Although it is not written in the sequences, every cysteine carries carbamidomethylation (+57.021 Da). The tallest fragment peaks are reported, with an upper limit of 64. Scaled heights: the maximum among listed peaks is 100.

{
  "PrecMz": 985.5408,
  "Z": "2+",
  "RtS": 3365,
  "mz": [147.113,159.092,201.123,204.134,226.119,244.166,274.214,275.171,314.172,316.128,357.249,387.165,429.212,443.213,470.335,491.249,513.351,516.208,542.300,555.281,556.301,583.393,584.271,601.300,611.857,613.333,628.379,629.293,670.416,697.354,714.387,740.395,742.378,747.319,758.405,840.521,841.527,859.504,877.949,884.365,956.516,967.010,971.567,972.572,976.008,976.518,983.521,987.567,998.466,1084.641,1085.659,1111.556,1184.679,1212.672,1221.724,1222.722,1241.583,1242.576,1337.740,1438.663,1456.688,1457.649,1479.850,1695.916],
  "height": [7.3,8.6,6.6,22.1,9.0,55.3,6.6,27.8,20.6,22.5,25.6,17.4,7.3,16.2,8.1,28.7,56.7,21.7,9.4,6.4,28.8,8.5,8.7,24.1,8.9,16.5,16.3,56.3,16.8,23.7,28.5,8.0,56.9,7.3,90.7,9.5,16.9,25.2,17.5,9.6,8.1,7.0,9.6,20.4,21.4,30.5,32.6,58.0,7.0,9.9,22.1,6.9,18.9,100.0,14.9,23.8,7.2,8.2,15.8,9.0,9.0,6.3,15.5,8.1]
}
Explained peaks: {"147.11": "y1", "204.13": "y2", "275.17": "y3", "491.25": "y5", "555.28": "internal PGLSEA", "556.30": "y11++", "583.39": "b5", "740.40": "y8-H2O", "758.41": "y8", "859.50": "b7", "976.52": "prec-H2O++", "983.52": "y10", "987.57": "b8", "1111.56": "y11", "1184.68": "a10", "1212.67": "b10", "1479.85": "b13", "1695.92": "b15"}
Peptide call: RVIITFEQPQPGLSEAGK 90%
PTMs: none
Molecular formula: C88H144N24O27
Monoisotopic mass: 1969.0633 Da
Mass error: +1.9 ppm
Intensity explained: 39%
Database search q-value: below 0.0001
Source protein: ABC transporter, ATP-binding protein (MXAN_0554, Q1DEV0)
Residues: 229-246
Protein's organism: Myxococcus xanthus
Precursor neutral mass: 1969.067 Da

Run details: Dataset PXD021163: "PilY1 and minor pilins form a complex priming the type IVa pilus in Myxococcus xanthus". Sample species: Myxococcus xanthus DK 1622. Sample conditions: strain: DK1622 derivative. Cleaved with trypsin. The data come from Q Exactive.